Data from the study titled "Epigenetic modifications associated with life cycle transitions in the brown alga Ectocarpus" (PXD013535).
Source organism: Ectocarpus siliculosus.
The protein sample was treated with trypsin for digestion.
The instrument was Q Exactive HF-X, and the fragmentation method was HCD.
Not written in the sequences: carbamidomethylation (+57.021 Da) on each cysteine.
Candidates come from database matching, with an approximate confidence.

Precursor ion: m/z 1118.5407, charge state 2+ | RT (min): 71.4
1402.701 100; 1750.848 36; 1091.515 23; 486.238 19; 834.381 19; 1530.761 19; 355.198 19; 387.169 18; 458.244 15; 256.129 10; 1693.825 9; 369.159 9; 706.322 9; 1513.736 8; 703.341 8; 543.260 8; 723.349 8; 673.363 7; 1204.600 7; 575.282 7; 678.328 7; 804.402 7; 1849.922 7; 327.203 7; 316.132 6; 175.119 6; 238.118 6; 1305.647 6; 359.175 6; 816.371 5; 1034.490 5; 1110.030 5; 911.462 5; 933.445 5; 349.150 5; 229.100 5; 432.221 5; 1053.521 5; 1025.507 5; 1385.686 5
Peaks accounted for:
ion	m/z
y1	175.12
y3	432.22
y6	673.36
y7	804.40
y8	933.45
y9	1034.49
y10	1091.52
y11	1204.60
y12	1305.65
y13	1402.70
y14	1530.76
y15	1693.83
y16	1750.85
y17	1849.92
b2	229.10
b3	316.13
b4	387.17
b5	486.24
b6	543.26
b7	706.32
b8	834.38
y13-NH3	1385.69
y14-NH3	1513.74
b4-H2O	369.16
b8-H2O	816.37
a4	359.18
a5	458.24
a7	678.33
p-NH3^2+	1110.03
internal-PSA-H2O	238.12
internal-PSA	256.13
internal-GYQ	349.15
internal-PSAV	355.20
internal-PSAVGY	575.28
Top candidate: MPSAVGYQPTLGTEMGALQER (almost certain)
Mods: none
Chemical formula: C95H154N26O32S2
Calculated monoisotopic mass: 2235.0664 Da
Error: +0.2 ppm
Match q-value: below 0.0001
Protein's organism: Ectocarpus siliculosus